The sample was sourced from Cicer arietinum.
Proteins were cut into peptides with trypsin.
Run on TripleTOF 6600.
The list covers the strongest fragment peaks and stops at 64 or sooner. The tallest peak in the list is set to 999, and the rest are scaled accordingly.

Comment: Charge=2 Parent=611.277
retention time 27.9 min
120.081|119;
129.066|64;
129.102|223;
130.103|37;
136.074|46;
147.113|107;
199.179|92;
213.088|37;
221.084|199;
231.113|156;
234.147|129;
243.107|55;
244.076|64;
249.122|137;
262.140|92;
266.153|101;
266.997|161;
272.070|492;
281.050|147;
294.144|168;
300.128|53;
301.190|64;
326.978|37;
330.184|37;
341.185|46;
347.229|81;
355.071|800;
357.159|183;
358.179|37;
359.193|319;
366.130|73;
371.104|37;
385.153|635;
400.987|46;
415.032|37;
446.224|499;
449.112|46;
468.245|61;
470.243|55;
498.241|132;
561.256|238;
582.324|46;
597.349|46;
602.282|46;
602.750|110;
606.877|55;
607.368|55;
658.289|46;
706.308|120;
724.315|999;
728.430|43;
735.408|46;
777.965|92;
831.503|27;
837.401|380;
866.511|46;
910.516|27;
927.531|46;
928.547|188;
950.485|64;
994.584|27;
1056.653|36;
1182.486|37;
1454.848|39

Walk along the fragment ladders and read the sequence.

Neutral precursor mass: 1220.539 Da, from m/z 611.277 at charge 2+.

The y series is read from the C-terminus and starts from water plus a proton (19.018):
y1 147.113: +128.095 = K
y2 262.140: +115.027 = D
y3 359.193: +97.053 = P
y4 446.224: +87.031 = S
y5 561.256: +115.032 = D
y6 724.315: +163.059 = Y
y7 837.401: +113.086 = L/I
y8 950.485: +113.084 = L/I
Delta mass, final y ion to intact peptide (MH+): 271.06 = a gap, left open

The b ladder begins at 1.007 (a proton) and is read from the N-terminus:
b 272.070: +271.063 = a gap, left open
b 385.153: +113.083 = L/I
b 498.241: +113.088 = L/I

These steps get as far as (271.063 Da)LLYDSPDK, leaving the gaps open. L stands for leucine or isoleucine, which have the same mass.

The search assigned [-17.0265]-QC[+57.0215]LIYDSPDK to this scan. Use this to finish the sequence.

- [-17.0265]-QC[+57.0215]: calculated 271.063, observed 271.063
The whole peptide comes to 1220.538 Da, against 1220.539 measured.

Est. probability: 0.99
Identified fragments: 129.102 -> y1-H2O, 136.074 -> Y immonium, 147.113 -> y1, 213.088 -> int(PD), 244.076 -> a2, 262.140 -> y2, 272.070 -> b2, 341.185 -> y3-H2O, 357.159 -> a3, 359.193 -> y3, 366.130 -> int(YDS), 385.153 -> b3, 446.224 -> y4, 470.243 -> a4, 498.241 -> b4, 561.256 -> y5, 706.308 -> y6-H2O, 724.315 -> y6, 837.401 -> y7, 950.485 -> y8